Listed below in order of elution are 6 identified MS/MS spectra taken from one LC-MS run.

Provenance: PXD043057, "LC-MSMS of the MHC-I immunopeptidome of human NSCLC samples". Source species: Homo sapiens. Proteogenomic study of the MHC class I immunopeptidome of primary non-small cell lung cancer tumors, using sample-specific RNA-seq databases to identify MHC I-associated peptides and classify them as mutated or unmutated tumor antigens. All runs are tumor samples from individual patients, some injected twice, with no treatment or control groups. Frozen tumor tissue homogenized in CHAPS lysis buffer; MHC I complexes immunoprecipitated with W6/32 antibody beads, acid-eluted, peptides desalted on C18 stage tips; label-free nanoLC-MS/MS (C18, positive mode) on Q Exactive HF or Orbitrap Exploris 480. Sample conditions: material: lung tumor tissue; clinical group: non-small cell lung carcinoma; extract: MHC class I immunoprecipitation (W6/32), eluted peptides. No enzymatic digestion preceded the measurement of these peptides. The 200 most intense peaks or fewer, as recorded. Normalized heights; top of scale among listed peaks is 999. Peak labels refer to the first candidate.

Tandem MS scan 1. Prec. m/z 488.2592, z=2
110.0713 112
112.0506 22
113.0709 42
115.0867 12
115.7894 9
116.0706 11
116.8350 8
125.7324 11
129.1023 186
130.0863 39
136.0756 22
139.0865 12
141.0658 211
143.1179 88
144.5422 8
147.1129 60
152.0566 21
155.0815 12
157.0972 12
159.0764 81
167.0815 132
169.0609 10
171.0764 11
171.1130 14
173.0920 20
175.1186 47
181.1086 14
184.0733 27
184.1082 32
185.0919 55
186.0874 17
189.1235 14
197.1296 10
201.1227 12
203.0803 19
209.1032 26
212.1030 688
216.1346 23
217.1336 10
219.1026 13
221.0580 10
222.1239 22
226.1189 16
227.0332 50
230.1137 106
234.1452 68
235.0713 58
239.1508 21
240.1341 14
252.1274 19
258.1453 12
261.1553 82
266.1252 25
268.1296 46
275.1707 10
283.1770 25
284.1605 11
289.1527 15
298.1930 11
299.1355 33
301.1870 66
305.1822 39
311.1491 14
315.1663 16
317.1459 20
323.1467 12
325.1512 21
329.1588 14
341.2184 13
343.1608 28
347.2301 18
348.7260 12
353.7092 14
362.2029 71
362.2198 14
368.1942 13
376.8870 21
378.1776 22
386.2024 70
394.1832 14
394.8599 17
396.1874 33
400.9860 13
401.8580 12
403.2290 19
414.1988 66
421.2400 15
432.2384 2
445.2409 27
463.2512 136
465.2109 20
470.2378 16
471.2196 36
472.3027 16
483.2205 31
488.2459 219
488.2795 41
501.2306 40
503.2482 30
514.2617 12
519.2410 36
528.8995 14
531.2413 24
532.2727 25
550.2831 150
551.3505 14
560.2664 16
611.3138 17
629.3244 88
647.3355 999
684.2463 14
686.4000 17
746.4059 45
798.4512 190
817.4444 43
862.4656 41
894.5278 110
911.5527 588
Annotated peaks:
mz,ion
147.1129,y1
234.1452,y2
305.1822,y3
362.2029,y4
463.2512,y5
550.2831,y6
647.3355,y7
746.4059,y8
817.4444,y9
159.0764,b2
230.1137,b3
129.1023,y1-H2O
130.0863,y1-NH3
216.1346,y2-H2O
445.2409,y5-H2O
532.2727,y6-H2O
629.3244,y7-H2O
315.1663,y7-H2O²⁺
141.0658,b2-H2O
212.1030,b3-H2O
143.1179,int. AV-CO
155.0815,int. TA-H2O
157.0972,int. PS-CO
167.0815,int. PS-H2O
171.1130,int. AV
173.0920,int. TA
185.0919,int. PS
197.1296,int. VP
284.1605,int. VPS
317.1459,int. STGA
343.1608,int. PSTG
414.1988,int. PSTGA
501.2306,int. PSTGAS
Top hit: GTAVPSTGASK
Certainty: very high
Molecular formula: C40H70N12O16
Protein match: Fibronectin (FN1, P02751)
Residues: 18-28

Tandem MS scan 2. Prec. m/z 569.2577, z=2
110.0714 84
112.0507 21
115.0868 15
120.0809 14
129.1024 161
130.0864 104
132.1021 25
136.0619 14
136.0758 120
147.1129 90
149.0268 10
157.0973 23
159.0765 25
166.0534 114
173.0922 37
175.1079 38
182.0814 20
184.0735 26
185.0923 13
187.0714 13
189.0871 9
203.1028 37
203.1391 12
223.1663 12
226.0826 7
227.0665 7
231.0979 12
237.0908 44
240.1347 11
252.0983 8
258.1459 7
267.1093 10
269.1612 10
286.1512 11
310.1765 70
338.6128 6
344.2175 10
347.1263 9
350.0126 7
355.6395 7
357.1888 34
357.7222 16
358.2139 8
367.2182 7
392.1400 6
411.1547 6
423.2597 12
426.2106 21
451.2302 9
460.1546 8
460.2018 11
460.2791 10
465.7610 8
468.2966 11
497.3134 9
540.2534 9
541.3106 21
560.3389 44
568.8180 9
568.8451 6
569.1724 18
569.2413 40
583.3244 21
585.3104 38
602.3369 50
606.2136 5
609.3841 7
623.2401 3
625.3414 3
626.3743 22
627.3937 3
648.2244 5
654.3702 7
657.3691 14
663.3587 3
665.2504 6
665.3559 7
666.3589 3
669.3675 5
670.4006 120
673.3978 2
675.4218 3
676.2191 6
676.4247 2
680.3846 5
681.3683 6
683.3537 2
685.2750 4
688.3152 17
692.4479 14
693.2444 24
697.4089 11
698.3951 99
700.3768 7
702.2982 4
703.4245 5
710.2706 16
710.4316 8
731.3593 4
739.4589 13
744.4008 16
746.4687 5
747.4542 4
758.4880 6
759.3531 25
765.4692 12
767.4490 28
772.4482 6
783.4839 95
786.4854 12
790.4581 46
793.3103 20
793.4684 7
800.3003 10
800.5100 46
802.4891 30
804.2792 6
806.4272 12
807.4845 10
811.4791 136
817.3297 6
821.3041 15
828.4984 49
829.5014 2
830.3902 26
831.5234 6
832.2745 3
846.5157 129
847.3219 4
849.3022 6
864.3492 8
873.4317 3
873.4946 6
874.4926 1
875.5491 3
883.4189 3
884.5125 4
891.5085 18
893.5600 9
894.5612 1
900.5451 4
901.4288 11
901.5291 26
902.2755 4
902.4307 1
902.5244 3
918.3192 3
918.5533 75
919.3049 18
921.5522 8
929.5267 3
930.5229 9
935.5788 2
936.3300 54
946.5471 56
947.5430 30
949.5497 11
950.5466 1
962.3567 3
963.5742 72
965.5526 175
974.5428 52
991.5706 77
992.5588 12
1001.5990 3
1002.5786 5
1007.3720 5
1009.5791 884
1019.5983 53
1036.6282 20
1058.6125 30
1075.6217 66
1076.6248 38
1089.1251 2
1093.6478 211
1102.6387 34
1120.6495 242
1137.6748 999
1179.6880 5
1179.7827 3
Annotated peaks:
mz,ion
166.0534,y1
237.0908,y2
258.1459,b2
460.2018,b4
688.3152,b6
759.3531,b7
830.3902,b8
901.4288,b9
173.0922,y2-CH4SO
240.1347,b2-H2O
883.4189,b9-H2O
731.3593,a7
873.4317,a9
902.4307,b9 iso1
Top hit: KESDIDAAAAM(+15.99)
Certainty: high
Molecular formula: C45H76N12O20S
Protein match: Forkhead box protein N2 (FOXN2, P32314)
Residues: 234-244

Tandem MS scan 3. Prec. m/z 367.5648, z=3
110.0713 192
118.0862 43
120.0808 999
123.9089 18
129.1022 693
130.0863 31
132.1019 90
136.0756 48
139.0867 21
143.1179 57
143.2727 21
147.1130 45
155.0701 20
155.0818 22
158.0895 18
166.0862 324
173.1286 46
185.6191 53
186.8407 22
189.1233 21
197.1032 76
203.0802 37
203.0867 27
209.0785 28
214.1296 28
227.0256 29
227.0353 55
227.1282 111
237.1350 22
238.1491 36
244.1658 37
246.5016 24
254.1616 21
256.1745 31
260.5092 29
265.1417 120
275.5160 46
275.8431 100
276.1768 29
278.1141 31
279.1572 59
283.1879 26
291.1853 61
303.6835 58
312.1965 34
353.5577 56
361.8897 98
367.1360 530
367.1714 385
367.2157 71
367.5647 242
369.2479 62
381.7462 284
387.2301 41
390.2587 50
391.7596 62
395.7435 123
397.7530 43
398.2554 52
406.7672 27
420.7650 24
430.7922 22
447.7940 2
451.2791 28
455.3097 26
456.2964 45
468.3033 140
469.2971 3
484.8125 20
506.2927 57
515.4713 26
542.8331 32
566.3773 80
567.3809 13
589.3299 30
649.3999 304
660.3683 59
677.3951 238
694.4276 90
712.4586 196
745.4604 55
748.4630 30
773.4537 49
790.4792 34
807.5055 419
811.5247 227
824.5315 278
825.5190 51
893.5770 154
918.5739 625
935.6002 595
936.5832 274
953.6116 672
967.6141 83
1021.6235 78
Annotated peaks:
mz,ion
166.0862,y1
214.1296,b2
185.6191,b3²⁺
312.1965,b5²⁺
694.4276,b6
807.5055,b7
935.6002,b8
468.3033,b8²⁺
197.1032,b2-NH3
303.6835,b5-NH3²⁺
677.3951,b6-NH3
790.4792,b7-NH3
395.7435,b7-NH3²⁺
918.5739,b8-NH3
361.8897,parent-NH3³⁺
367.5647,parent³⁺
566.3773,int. PRALK
120.0808,Imm-F
567.3809,int. PRALK iso1
Top hit: GRRPRALKF
Certainty: very high
Molecular formula: C49H85N19O10
Protein match: Zinc finger protein 689 (ZNF689, Q96CS4)
Residues: 23-31

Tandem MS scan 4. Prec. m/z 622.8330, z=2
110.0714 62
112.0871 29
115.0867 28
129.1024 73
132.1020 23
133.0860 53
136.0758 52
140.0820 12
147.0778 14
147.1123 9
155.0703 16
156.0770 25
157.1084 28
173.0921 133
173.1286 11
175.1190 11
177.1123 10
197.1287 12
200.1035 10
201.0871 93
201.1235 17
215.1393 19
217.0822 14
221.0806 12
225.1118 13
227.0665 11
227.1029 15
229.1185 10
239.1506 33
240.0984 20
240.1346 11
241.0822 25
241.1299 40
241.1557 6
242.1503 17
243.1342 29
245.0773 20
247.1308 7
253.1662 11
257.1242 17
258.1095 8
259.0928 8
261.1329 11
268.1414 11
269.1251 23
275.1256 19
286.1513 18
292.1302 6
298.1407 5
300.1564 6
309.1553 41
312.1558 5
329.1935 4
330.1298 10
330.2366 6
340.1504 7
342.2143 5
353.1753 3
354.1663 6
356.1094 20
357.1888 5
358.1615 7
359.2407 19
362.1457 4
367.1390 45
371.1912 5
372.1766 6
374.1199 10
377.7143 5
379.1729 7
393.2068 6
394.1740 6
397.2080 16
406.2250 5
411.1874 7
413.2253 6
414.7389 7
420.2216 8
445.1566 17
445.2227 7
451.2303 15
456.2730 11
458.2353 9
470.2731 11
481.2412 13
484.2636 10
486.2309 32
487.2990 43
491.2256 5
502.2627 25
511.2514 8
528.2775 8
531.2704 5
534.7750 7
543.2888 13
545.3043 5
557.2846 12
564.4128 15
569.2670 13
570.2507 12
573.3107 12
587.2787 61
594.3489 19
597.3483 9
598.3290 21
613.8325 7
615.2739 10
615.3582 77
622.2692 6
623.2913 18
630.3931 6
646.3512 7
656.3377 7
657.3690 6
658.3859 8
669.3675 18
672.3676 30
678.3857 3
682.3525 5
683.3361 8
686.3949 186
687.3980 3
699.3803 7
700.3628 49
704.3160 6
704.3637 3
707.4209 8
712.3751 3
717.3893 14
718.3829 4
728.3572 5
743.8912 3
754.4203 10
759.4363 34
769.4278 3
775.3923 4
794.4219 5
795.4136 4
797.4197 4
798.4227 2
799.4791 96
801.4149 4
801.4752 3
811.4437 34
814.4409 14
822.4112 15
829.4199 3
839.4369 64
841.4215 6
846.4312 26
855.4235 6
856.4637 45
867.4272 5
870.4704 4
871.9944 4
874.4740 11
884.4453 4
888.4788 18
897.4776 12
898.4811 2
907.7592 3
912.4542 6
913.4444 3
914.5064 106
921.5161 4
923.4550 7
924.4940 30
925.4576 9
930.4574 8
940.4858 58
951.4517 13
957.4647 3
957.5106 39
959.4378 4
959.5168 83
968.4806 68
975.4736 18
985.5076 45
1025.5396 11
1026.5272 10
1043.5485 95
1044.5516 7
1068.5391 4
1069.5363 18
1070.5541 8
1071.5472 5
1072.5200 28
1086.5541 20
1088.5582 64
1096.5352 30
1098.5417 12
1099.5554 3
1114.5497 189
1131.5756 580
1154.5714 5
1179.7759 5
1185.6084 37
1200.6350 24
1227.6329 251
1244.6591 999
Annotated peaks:
mz,ion
132.1020,y1
545.3043,y4
658.3859,y5
759.4363,y6
888.4788,y7
959.5168,y8
1088.5582,y9
286.1513,b2
357.1888,b3
486.2309,b4
587.2787,b5
700.3628,b6
856.4637,b7
985.5076,b8
557.2846,b9²⁺
242.1503,y2-H2O
243.1342,y2-NH3
371.1912,y3-H2O
372.1766,y3-NH3
528.2775,y4-NH3
870.4704,y7-H2O
1070.5541,y9-H2O
268.1414,b2-H2O
269.1251,b2-NH3
569.2670,b5-H2O
570.2507,b5-NH3
682.3525,b6-H2O
683.3361,b6-NH3
839.4369,b7-NH3
420.2216,b7-NH3²⁺
968.4806,b8-NH3
1096.5352,b9-NH3
329.1935,a3
458.2353,a4
672.3676,a6
957.5106,a8
613.8325,parent-H2O²⁺
1244.6591,parent
112.0871,Imm-R-NH3
Top hit: REAETLREQL
Certainty: high
Molecular formula: C51H89N17O19
Protein match: Homeobox protein cut-like 1 (CUX1, P39880)
Residues: 248-257
Likely also present: AEEDLAQQRAL (2+, m/z 622.32): b2 201.0871, b3 330.1298, y3 359.2407, b4 445.1566, y4 487.2990, y5 615.3582, y6 686.3949, y7 799.4791, y8 914.5064, y9 1043.5485

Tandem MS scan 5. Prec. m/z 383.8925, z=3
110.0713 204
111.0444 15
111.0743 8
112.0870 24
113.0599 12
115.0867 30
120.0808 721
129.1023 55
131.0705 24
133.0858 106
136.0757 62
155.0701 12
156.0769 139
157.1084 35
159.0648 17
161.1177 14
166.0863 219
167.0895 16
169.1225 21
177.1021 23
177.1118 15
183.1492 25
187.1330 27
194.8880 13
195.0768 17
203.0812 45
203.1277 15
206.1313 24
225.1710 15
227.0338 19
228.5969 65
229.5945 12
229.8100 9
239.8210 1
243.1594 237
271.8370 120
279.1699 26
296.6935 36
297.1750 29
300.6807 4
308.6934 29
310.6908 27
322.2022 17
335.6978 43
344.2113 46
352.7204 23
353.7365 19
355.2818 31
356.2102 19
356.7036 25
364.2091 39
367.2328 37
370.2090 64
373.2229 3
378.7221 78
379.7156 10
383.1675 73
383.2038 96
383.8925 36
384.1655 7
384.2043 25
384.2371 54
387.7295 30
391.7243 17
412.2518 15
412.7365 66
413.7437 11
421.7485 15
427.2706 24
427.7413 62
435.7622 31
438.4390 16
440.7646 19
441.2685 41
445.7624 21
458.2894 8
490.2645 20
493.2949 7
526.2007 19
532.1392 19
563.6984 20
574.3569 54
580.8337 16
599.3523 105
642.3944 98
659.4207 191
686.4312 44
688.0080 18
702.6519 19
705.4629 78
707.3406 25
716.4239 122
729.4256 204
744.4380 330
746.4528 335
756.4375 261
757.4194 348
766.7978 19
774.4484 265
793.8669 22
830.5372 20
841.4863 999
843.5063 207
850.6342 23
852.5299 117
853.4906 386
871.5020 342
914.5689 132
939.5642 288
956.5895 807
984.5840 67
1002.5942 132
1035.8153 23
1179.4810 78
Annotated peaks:
mz,ion
166.0863,y1
279.1699,y2
157.1084,b2²⁺
308.6934,b4²⁺
344.2113,b5²⁺
774.4484,b6
387.7295,b6²⁺
871.5020,b7
984.5840,b8
599.3523,b4-NH3
335.6978,b5-NH3²⁺
756.4375,b6-H2O
757.4194,b6-NH3
378.7221,b6-H2O²⁺
853.4906,b7-H2O
427.7413,b7-NH3²⁺
746.4528,a6
843.5063,a7
956.5895,a8
383.8925,parent³⁺
112.0870,Imm-R-NH3
120.0808,Imm-F
167.0895,y1 iso1
Top hit: RRFRASPLF
Certainty: very high
Molecular formula: C53H84N18O11
Protein match: Pre-rRNA-processing protein TSR1 homolog (TSR1, Q2NL82)
Residues: 621-629

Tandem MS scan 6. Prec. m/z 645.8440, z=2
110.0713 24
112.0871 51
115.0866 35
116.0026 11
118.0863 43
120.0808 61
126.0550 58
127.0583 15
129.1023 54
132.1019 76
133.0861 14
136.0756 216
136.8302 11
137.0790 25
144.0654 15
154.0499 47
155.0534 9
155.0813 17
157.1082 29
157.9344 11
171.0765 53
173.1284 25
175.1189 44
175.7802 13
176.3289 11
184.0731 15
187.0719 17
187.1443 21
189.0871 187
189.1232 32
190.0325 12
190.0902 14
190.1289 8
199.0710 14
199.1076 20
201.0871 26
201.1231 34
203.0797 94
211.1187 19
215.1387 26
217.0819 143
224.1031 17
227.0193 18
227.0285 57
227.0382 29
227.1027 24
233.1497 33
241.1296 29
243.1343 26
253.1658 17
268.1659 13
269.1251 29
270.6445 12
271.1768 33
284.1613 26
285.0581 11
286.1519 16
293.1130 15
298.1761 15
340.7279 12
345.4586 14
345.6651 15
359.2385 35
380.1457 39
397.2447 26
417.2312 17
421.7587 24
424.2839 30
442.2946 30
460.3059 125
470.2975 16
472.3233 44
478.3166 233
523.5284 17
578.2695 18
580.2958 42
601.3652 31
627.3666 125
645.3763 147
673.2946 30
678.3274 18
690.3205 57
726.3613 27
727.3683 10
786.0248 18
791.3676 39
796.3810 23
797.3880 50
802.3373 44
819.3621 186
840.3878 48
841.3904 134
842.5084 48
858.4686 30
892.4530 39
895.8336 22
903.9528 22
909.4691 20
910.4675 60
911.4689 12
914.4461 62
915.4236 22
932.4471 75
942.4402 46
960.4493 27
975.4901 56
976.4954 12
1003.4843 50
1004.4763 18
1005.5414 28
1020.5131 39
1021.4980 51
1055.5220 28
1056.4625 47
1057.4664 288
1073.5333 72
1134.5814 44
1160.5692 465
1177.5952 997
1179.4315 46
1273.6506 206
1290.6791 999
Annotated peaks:
mz,ion
132.1019,y1
359.2385,y3
472.3233,y4
601.3652,y5
858.4686,y7
1005.5414,y8
1134.5814,y9
286.1519,b2
690.3205,b5
345.6651,b5²⁺
819.3621,b6
932.4471,b7
1003.4843,b8
580.2958,b9²⁺
271.1768,y2-NH3
269.1251,b2-NH3
673.2946,b5-NH3
802.3373,b6-NH3
914.4461,b7-H2O
915.4236,b7-NH3
791.3676,a6
975.4901,a8
1290.6791,parent
112.0871,Imm-R-NH3
120.0808,Imm-F
976.4954,a8 iso1
Top hit: REFQEEIARL
Certainty: high
Molecular formula: C56H91N17O18